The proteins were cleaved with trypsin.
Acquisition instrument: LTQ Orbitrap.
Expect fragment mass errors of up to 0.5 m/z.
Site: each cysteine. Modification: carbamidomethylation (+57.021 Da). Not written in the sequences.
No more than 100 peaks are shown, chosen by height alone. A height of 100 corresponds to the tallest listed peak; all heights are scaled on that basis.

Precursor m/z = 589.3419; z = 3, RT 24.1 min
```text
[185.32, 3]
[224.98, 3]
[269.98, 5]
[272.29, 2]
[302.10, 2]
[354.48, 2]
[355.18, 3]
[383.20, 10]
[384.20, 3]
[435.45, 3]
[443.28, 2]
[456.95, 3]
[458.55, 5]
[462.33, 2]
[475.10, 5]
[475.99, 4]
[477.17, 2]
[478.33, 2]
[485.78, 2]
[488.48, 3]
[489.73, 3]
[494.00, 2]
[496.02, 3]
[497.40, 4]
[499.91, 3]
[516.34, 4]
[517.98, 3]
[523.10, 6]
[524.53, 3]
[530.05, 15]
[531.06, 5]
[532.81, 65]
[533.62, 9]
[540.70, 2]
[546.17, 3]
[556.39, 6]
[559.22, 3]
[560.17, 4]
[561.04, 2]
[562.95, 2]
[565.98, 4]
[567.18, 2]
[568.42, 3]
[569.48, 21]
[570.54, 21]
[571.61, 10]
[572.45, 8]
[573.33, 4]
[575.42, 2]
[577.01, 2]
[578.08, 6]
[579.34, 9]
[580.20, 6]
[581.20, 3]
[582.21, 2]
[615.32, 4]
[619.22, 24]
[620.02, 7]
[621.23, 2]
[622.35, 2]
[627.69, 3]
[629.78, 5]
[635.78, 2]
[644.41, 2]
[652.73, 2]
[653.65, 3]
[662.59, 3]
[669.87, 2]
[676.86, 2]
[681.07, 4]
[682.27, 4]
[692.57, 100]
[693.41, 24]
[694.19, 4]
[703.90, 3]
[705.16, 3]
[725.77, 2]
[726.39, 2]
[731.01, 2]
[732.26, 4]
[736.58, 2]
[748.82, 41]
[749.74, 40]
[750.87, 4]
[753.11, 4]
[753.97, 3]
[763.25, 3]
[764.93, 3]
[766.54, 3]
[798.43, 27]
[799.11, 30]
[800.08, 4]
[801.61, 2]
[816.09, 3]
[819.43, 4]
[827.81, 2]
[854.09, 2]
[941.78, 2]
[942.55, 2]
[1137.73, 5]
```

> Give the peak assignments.
569.48 y10++
619.22 y11++ +V
692.57 y12++ +F
748.82 y13++ +I
798.43 y14++ +V
532.81 y14+++
269.98 b3 +AVV
383.20 b4 +I
530.05 b5 +F
726.39 b7 +VP
384.20 b4 isotope
531.06 b5 isotope

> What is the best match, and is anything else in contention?
AVVIFVPVPSLQGFHR, probability 99%

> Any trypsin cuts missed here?
None were missed.

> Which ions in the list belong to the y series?
y10, y11, y12, y13 and y14.